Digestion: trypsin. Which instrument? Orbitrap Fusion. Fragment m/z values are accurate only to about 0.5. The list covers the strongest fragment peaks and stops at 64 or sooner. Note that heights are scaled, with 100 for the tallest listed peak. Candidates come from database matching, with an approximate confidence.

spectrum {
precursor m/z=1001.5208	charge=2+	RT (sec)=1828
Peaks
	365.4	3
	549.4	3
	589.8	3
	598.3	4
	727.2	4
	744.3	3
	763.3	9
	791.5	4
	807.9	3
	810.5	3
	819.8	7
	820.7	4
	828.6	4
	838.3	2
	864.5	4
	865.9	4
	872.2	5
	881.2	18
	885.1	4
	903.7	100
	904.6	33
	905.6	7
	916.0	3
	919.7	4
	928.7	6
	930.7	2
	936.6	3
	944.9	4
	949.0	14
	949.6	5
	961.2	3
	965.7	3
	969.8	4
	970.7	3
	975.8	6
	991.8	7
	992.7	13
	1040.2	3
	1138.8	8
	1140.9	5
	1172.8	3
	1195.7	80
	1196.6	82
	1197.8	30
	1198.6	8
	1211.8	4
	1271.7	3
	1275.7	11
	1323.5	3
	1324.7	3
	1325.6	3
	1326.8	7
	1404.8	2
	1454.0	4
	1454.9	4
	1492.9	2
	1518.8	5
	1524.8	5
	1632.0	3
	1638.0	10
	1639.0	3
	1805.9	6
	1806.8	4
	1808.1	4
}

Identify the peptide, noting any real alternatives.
{"LKEINEHFEALEAIMSK": 0.99}

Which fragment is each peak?
881.2 [y15^2], 992.7 [precursor-H2O^2], 1275.7 [y11], 1638.0 [b14], 763.3 [b13^2], 1138.8 [y10], 991.8 [y9], 1518.8 [y13], 1140.9 [b9], 1524.8 [b13], 864.5 [b7], 598.3 [b5], 791.5 [y7], 1454.0 [b12], 1211.8 [b10], 1454.9 [b12 M+1], 1639.0 [b14 M+1], 549.4 [y5], 1324.7 [b11], 365.4 [y3], 1632.0 [y14], 1325.6 [b11 M+1], 1404.8 [y12]

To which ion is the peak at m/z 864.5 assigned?
Identity of m/z 864.5: b7 - the first 7 residues (LKEINEH), charge 1+.

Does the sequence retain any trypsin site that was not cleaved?
The count is 1, after K2.

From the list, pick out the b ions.
b5, b7, b9, b10, b11, b12, b13 and b14.